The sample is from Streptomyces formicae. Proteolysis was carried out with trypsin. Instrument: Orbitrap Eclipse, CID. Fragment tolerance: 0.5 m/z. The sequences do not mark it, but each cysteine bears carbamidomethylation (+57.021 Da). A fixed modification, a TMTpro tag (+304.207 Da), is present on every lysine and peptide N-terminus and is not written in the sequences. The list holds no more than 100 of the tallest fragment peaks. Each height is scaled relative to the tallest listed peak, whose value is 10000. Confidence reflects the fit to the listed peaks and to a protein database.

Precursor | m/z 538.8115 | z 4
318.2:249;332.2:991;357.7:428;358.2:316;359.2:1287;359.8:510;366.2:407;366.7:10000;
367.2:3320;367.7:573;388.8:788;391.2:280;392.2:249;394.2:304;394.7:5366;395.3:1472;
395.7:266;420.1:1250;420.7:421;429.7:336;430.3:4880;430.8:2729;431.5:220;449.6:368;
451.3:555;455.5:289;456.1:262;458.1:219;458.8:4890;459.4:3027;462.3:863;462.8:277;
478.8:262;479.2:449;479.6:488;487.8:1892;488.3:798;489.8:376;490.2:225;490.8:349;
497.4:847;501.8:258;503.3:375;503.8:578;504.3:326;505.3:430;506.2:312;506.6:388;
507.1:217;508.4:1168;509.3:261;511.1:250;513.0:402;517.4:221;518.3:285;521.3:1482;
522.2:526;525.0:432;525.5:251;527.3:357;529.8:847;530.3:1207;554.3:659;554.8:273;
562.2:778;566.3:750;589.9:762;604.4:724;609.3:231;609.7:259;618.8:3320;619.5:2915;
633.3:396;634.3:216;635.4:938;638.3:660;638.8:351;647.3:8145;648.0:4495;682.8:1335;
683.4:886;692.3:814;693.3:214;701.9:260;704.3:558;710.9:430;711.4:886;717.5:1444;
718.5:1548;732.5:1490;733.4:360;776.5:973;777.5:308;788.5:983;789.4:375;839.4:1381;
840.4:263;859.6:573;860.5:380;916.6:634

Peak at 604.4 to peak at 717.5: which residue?
Between the peaks lies a gap of 113.1, matching leucine or isoleucine (L/I), for which the residue mass is 113.1.

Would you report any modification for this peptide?
No, nothing to report.

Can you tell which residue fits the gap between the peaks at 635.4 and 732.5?
Peak-to-peak difference 97.1; matches proline (P), residue mass 97.1.

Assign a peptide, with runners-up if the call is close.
{"VTVIAAGFDGGQPPSK": "99%"}

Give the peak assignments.
451.3 → y1
635.4 → y3
732.5 → y4
366.7 → y4^2
459.4 → y6^2
487.8 → y7^2
682.8 → y11^2
718.5 → y12^2
505.3 → b2
604.4 → b3
717.5 → b4
788.5 → b5
859.6 → b6
916.6 → b7
711.4 → b12^2
521.3 → y2-17
618.8 → y9^2 or b10^2
647.3 → y10^2 or b11^2
522.2 → y2-17+i
733.4 → y4+i
789.4 → b5+i